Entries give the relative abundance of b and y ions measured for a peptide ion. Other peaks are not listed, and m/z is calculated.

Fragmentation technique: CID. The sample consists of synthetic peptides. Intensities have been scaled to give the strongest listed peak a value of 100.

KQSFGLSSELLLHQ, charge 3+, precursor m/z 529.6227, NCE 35
199.113 1 y3 2+
246.134 1 b4 2+
255.655 1 y4 2+
257.161 1 b2
274.645 1 b5 2+
284.135 6 y2
312.197 2 y5 2+
331.187 1 b6 2+
344.193 1 b3
374.703 1 b7 2+
397.219 11 y3
418.219 1 b8 2+
420.235 2 y7 2+
463.751 4 y8 2+
482.740 4 b9 2+
491.261 2 b4
510.303 17 y4
520.293 17 y9 2+
539.282 5 b10 2+
548.283 1 b5
595.824 8 b11 2+
622.338 1 y11 2+
623.388 5 y5
652.366 12 b12 2+
661.367 2 b6
665.854 1 y12 2+
720.896 100 b13 2+
729.883 2 y13 2+
748.399 1 b7
752.430 1 y6
835.431 1 b8
839.462 1 y7
926.494 1 y8
964.473 1 b9
1039.578 1 y9
1077.557 1 b10
1190.642 1 b11
1303.726 1 b12

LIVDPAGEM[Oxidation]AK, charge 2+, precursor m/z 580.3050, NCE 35
218.150 1 y2
227.175 36 b2
276.128 1 y5 2+
326.244 11 b3
360.173 20 y7 2+
365.185 3 y3
417.687 2 y8 2+
441.271 28 b4
467.221 16 y9 2+
494.228 1 y4
523.763 3 y10 2+
538.324 2 b5
551.249 5 y5
609.361 3 b6
622.286 3 y6
666.382 1 b7
719.339 70 y7
795.425 2 b8
834.366 53 y8
933.435 100 y9
942.460 1 b9
1013.497 1 b10
1046.519 1 y10

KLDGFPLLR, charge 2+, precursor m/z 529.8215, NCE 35
175.119 3 y1
242.186 7 b2
249.674 1 y4 2+
281.155 1 b5 2+
288.203 1 y2
323.208 1 y5 2+
329.682 2 b6 2+
351.719 1 y6 2+
357.213 17 b3
386.224 1 b7 2+
401.287 1 y3
409.232 1 y7 2+
414.235 1 b4
465.774 1 y8 2+
498.340 39 y4
561.303 11 b5
645.408 8 y5
658.356 1 b6
702.430 59 y6
771.440 3 b7
817.457 100 y7
884.524 8 b8
930.541 72 y8

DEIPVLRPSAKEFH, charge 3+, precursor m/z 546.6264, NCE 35
156.077 2 y1
245.077 24 b2
303.145 2 y2
316.164 1 y5 2+
358.161 10 b3
408.206 1 y7 2+
412.237 3 b7 2+
455.214 2 b4
486.257 4 y8 2+
504.280 4 b9 2+
542.799 1 y9 2+
554.282 1 b5
560.283 1 y4
592.333 4 y10 2+
603.846 2 b11 2+
640.859 100 y11 2+
667.366 6 b6
668.367 5 b12 2+
697.401 18 y12 2+
718.352 2 y6
741.901 4 b13 2+
761.922 1 y13 2+
815.405 2 y7
823.467 1 b7
920.520 1 b8
971.506 1 y8
1007.552 1 b9
1078.589 1 b10
1084.590 1 y9
1206.684 1 b11